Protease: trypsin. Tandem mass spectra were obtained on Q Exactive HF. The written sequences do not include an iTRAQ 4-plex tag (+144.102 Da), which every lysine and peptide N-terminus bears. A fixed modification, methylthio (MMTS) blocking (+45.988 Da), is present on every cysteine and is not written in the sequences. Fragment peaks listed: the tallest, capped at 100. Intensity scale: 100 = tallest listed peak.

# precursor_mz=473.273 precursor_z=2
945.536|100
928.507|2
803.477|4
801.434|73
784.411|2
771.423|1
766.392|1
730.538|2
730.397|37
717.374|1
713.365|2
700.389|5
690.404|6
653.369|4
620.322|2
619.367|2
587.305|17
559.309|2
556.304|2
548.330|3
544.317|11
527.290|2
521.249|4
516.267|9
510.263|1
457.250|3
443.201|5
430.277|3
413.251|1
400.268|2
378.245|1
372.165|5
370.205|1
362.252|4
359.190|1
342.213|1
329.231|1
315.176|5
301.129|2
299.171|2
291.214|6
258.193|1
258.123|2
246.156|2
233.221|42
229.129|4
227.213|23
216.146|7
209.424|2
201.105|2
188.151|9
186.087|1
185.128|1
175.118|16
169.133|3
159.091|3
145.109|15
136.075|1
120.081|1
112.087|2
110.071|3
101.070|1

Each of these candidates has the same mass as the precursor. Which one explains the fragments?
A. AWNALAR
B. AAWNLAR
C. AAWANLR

A. Compare the matched b and y ions: 10 for A, 7 for B and 4 for C.

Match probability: 0.99
Assignments: 945.536 is parent | 730.397 is y6 | 587.305 is b4 | 175.118 is y1 | 145.109 is intact tag | 544.317 is y5 | 516.267 is b3 | 188.151 is a1 | 216.146 is b1 | 700.389 is b5 | 372.165 is internal WNA | 229.129 is y2-NH3 | 430.277 is y4 | 159.091 is immonium W | 246.156 is y2 | 559.309 is a4 | 112.087 is immonium R-NH3 | 299.171 is internal NAL | 713.365 is y6-NH3 | 527.290 is y5-NH3 | 771.423 is b6 | 370.205 is internal NALA | 413.251 is y4-NH3 | 342.213 is y3-NH3